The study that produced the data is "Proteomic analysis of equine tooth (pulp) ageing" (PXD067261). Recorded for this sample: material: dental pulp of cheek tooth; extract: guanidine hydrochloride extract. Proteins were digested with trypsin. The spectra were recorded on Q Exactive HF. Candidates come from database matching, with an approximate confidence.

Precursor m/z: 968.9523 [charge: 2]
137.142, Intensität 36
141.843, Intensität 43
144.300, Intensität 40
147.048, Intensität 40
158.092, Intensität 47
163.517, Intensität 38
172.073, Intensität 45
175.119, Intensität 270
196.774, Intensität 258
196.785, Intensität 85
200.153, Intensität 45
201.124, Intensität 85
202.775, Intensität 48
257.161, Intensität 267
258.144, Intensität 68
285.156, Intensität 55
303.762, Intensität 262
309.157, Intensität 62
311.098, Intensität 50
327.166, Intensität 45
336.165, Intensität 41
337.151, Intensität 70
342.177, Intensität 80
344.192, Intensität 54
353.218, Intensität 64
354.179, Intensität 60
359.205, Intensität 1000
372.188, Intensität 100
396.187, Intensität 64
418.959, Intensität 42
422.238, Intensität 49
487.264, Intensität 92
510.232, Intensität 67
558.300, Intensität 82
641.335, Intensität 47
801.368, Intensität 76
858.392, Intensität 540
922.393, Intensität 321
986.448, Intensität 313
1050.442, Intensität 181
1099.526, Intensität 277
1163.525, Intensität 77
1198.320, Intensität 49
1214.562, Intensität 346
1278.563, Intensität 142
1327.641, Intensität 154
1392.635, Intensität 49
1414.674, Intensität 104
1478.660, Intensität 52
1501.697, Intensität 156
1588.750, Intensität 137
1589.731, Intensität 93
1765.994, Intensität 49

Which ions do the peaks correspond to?
y1 (175.12); y3 (359.21); y4 (487.26); y5 (558.30); y8 (922.39); y9 (1050.44); y10 (1163.53); y11 (1278.56); y13 (1478.66); b3 (172.07); b4 (285.16); b5 (372.19); y1-NH3 (158.09); y3-NH3 (342.18); y7-CH4SO (801.37); y8-CH4SO (858.39); y9-CH4SO (986.45); y10-CH4SO (1099.53); y12-CH4SO (1327.64); y13-CH4SO (1414.67); y15-CH4SO (1588.75); b5-H2O (354.18); b8-H2O (641.34); b13-H2O (1214.56); a4 (257.16); a5 (344.19); internal-LS (201.12); internal-GLS (258.14)

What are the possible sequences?
GGGLSSSLDLQGC(cam)M(ox)AQPSR (confidence 99%)

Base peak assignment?
The peak at m/z 359.205 is assigned to y3, which represents the last 3 residues (PSR), charge 1+.